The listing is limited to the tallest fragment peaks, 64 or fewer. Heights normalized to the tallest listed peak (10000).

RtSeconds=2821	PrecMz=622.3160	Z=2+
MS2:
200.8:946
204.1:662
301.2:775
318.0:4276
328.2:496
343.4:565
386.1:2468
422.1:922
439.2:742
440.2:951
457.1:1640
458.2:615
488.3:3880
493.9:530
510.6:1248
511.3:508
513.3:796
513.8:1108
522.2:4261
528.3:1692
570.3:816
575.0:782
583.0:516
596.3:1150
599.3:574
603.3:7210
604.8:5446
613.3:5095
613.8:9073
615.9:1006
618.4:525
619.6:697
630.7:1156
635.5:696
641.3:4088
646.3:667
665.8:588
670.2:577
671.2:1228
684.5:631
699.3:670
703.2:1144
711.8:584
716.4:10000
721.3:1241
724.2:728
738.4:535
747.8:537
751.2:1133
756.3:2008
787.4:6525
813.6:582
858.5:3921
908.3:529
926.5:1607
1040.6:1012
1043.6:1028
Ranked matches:
1) AEGQAAIDGLNGK (99%)
Chemical formula: C51H86N16O20
Matched intensity: 64%
Bonds covered: 9 of 12
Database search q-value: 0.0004
From protein: RNP-1 like RNA-binding protein (dsmv_3288, S7TD31)
Protein positions: 53-65
Protein's organism: Desulfococcus multivorans
Precursor neutral mass: 1242.617 Da
Residues whose order the peaks leave open: A1-E2, G9-L10, G12-K13
What each peak is: 204.1 -> y2 | 318.0 -> y3 | 488.3 -> y5 | 603.3 -> y6 | 716.4 -> y7 | 787.4 -> y8 | 858.5 -> y9 | 493.9 -> y10²⁺ | 1043.6 -> y11 | 522.2 -> y11²⁺ | 386.1 -> b4 | 457.1 -> b5 | 528.3 -> b6 | 641.3 -> b7 | 756.3 -> b8 | 926.5 -> b10 | 1040.6 -> b11 | 301.2 -> y3-NH3 | 699.3 -> y7-NH3 | 513.3 -> y11-H2O²⁺ | 439.2 -> b5-H2O | 440.2 -> b5-NH3 | 511.3 -> b6-NH3 | 738.4 -> b8-H2O | 613.3 -> precursor-H2O²⁺ | 458.2 -> b5 M+1

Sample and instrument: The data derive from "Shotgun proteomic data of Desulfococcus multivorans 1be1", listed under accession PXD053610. The origin of the sample is Desulfococcus multivorans DSM 2059. Conditions of this sample: strain: 1be1 (DSM 2059); material: cells; extract: whole-cell lysate, tryptic digest (soluble proteins, shotgun). The enzyme used for digestion was trypsin. Data acquired on Bruker Daltonics amaZon series. Fragment masses are of low resolution, good to about 0.5 m/z.